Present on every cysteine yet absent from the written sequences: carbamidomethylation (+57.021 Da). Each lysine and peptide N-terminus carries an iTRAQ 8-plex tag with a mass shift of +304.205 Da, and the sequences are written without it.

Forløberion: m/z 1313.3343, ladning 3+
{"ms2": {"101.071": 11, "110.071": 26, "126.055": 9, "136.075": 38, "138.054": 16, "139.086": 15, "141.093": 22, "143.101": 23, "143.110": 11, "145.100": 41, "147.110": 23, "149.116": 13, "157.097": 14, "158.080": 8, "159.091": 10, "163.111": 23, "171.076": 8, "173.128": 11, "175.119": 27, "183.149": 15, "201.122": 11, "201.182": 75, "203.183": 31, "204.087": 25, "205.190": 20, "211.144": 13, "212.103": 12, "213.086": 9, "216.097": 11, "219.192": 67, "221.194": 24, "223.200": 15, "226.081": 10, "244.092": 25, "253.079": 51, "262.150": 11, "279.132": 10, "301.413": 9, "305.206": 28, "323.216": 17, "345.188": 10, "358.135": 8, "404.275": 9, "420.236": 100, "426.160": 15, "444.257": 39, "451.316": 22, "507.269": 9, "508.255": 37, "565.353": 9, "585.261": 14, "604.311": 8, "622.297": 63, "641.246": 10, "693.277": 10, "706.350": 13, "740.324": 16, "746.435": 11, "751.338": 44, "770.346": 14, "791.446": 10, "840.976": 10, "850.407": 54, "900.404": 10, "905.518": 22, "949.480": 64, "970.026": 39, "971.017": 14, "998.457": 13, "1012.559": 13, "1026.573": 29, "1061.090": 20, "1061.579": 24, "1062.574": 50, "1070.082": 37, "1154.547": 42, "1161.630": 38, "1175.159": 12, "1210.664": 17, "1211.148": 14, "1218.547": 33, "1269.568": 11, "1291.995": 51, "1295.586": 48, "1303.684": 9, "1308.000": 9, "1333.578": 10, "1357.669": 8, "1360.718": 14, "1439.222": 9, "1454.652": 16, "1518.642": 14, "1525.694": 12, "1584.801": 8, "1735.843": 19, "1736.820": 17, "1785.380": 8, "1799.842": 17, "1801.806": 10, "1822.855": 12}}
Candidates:
1. DSDEVVIVSKEELSPLAGQDGVYEFDVM(ox)SR (confidence 99%)
Mass error: +1.2 ppm; Observed mass: 3936.981 Da
Marked peaks:
* 101.071 = imm. Q
* 136.075 = imm. Y
* 175.119 = y1
* 262.150 = y2
* 345.188 = y3-64
* 358.135 = int(GQDG)
* 420.236 = b1
* 444.257 = y4-64
* 507.269 = b2
* 508.255 = y4
* 622.297 = b3
* 706.350 = y6-64
* 751.338 = b4
* 770.346 = y6
* 840.976 = b10^2
* 850.407 = b5
* 900.404 = y16^2
* 905.518 = b11^2
* 949.480 = b6
* 970.026 = b12^2
* 998.457 = y8-64
* 1026.573 = b13^2
* 1061.090 = b14-18^2
* 1061.579 = b14-17^2
* 1062.574 = b7
* 1070.082 = b14^2
* 1154.547 = y10-64
* 1161.630 = b8
* 1175.159 = b16^2
* 1210.664 = b17^2
* 1218.547 = y10
* 1269.568 = y11-64
* 1291.995 = precursor-64^3
* 1333.578 = y11
* 1360.718 = b20^2
* 1454.652 = y13-64
* 1518.642 = y13
* 1525.694 = y14-64
* 1584.801 = b24^2
* 1799.842 = y16
* 1822.855 = y17-64

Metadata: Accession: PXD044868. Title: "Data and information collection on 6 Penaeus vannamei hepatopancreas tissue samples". Organism: Penaeus vannamei. The protein sample was treated with trypsin for digestion. Mass spectrometer used: Q Exactive HF.